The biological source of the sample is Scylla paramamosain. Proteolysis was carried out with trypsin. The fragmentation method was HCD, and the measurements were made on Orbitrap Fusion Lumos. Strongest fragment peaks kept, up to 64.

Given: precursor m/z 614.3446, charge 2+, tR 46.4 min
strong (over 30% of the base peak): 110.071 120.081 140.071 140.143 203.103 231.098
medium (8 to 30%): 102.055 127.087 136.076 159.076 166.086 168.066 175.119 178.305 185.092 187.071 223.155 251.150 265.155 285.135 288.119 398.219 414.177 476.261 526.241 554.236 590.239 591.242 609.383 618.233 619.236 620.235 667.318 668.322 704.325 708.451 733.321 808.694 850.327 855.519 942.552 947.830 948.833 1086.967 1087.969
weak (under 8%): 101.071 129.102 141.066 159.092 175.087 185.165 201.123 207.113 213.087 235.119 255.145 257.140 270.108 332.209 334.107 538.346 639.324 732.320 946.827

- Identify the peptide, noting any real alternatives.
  {"DGLSFVAIIHR": 0.99}

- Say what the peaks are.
  175.119 [y1] | 538.346 [y4] | 609.383 [y5] | 708.451 [y6] | 855.519 [y7] | 942.552 [y8] | 110.071 [immonium H] | 120.081 [immonium F]